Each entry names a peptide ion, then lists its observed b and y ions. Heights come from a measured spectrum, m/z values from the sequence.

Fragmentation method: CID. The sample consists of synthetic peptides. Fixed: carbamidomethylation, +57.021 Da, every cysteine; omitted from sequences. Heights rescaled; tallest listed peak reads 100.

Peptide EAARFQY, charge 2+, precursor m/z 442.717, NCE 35
182.081 100 y1
201.087 4 b2
310.140 9 y2
342.677 4 y5 2+
352.180 35 b6 2+
378.195 3 y6 2+
428.225 17 b4
457.208 19 y3
575.294 6 b5
613.309 6 y4
684.346 12 y5
703.352 19 b6
755.383 4 y6

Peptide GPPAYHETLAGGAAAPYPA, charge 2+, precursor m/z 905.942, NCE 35
350.171 4 y3
447.224 35 y4
486.235 1 b5
518.261 20 y5
519.256 7 b10 2+
589.298 8 y6
623.294 2 b6
647.315 7 b14 2+
660.335 5 y7
682.833 14 b15 2+
717.357 4 y8
731.360 10 b16 2+
744.859 1 y15 2+
752.336 4 b7
774.378 15 y9
812.891 100 b17 2+
828.904 5 y17 2+
845.415 13 y10
853.384 11 b8
861.418 32 b18 2+
877.431 4 y18 2+
958.499 4 y11
966.468 15 b9
1037.505 25 b10
1059.547 2 y12
1094.526 8 b11
1151.548 6 b12
1188.589 2 y13
1222.585 22 b13
1293.622 47 b14
1325.648 2 y14
1364.659 100 b15
1461.712 1 b16
1624.775 18 b17

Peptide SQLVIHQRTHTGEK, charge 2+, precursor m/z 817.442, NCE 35
329.182 23 b3
333.177 7 y3
414.720 1 y7 2+
428.250 20 b4
434.225 20 y4
532.304 2 b9 2+
541.334 11 b5
547.279 2 y9 2+
571.283 14 y5
600.833 11 b10 2+
603.821 16 y10 2+
651.357 8 b11 2+
653.355 13 y11 2+
672.331 22 y6
678.393 26 b6
679.868 8 b12 2+
709.897 10 y12 2+
744.389 100 b13 2+
773.926 14 y13 2+
806.452 12 b7
828.432 27 y7
956.491 33 y8
962.553 17 b8
1063.601 16 b9
1093.550 70 y9
1200.660 35 b10
1206.634 31 y10
1301.707 3 b11
1305.702 11 y11
1358.729 2 b12
1418.786 1 y12

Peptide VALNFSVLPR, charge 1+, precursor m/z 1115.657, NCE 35
385.256 74 y3
398.240 12 b4
484.324 91 y4
545.308 39 b5
571.356 67 y5
632.340 49 b6
718.425 100 y6
731.409 72 b7
832.468 49 y7
844.493 68 b8
941.545 12 b9
945.552 63 y8
1016.589 16 y9

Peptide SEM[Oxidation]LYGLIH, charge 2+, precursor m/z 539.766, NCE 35
156.077 4 y1
217.082 17 b2
269.161 12 y2
364.117 28 b3
382.245 10 y3
431.728 100 y7 2+
439.266 83 y4
477.201 34 b4
496.250 14 y8 2+
602.330 67 y5
640.265 34 b5
697.286 6 b6
715.414 48 y6
810.370 10 b7
862.449 59 y7
923.454 8 b8